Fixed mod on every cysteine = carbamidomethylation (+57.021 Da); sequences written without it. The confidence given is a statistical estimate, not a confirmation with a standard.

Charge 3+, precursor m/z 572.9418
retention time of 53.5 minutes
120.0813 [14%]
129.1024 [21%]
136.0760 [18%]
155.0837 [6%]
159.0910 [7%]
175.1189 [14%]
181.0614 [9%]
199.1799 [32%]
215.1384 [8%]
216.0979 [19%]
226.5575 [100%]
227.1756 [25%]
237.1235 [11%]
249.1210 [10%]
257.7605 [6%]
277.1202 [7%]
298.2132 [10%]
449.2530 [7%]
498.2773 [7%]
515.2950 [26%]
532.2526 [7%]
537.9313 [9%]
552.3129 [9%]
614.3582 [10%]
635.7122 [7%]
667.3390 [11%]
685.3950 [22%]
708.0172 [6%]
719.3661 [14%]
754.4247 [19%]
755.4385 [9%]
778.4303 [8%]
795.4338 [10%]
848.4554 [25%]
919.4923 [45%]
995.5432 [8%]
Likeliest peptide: SQEEM[+15.9949]TSLKDYITR - fairly high
PTMs: oxidation on M5
Formula: C71H117N19O28S
Calculated monoisotopic mass: 1715.8036 Da
Error: -0.0 ppm
Matched intensity: 17%
Bonds covered: 6 of 13
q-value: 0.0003
Observed mass: 1715.804 Da
Residues whose order the peaks leave open: S1-Q2, E3-T6, S7-L8, Y11-T13
Identified fragments: 136.08 imm Y | 175.12 y1 | 216.10 b2 | 498.28 y8(2+) | 552.31 y4 | 667.34 y5 | 795.43 y6 | 995.54 y8

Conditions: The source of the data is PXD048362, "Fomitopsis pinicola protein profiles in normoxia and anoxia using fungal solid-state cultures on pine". The sample is from Fomitopsis pinicola. The peptides come from proteins digested with trypsin. Data were collected on Orbitrap Exploris 480.